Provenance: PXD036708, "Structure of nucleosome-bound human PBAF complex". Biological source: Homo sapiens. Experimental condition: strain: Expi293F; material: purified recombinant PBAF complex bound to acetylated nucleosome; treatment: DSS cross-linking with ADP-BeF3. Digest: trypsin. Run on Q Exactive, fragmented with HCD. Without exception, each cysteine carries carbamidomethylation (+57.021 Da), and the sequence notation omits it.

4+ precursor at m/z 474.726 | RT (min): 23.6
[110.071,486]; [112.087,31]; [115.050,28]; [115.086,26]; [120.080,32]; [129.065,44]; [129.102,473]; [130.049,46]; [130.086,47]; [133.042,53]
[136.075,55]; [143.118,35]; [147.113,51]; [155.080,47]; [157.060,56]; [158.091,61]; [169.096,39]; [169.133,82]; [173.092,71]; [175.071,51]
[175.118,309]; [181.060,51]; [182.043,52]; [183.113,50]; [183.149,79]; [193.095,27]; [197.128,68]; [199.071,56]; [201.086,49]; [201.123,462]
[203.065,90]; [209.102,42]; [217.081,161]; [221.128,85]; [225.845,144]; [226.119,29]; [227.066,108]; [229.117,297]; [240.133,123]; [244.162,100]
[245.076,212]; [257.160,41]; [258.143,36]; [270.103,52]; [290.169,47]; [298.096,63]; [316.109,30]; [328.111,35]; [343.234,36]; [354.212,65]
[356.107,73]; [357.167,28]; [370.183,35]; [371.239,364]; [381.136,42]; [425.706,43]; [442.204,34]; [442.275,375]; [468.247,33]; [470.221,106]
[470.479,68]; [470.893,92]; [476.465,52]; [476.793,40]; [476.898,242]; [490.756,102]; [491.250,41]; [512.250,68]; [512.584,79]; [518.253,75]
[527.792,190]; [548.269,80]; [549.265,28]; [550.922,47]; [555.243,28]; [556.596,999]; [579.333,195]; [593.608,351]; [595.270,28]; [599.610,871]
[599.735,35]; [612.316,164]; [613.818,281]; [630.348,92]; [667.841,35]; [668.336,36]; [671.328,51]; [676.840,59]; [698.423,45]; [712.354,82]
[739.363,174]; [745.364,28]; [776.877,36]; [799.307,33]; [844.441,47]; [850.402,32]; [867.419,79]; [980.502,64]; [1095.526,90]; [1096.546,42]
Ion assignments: 175.118 (y1 +R), 371.239 (y3 +PV), 442.275 (y4 +A), 579.333 (y5 +H), 290.169 (y5^2+), 739.363 (y6 +C), 370.183 (y6^2+), 867.419 (y7 +Q), 980.502 (y8 +L), 490.756 (y8^2+), 1095.526 (y9 +D), 548.269 (y9^2+), 612.316 (y10^2+ +K), 676.840 (y11^2+ +E), 712.354 (y12^2+ +A), 776.877 (y13^2+ +E), 518.253 (y13^3+), 556.596 (y14^3+ +N(deam)), 599.610 (y15^3+ +E), 229.117 (b2 +VE), 158.091 (y1-NH3), 257.160 (y2-NH3), 354.212 (y3-NH3), 850.402 (y7-NH3), 201.123 (a2), 470.221 (precursor-H2O^4+), 169.096 (int(AP)), 169.133 (int(PV-CO)), 173.092 (int(EA-CO)), 197.128 (int(PV)), 201.086 (int(EA)), 209.102 (int(HA)), 217.081 (int(EN(deam)-CO)), 227.066 (int(EN(deam)-H2O)), 240.133 (int(EK-H2O)), 245.076 (int(EN(deam))), 258.143 (int(EK)), 298.096 (int(CH)), 110.071 (imm. H), 112.087 (imm. R-NH3), 133.042 (imm. C(cam))
Assignment: VEN(deam)EAEKDLQCHAPVR
P(correct): 0.98
Formula: C78H126N24O29S
Calculated mass: 1894.8843 Da
Intensity explained: 62%
Protein: Bromodomain-containing protein 7 (BRD7, Q9NPI1)
Residues: 97-112
Organism: Homo sapiens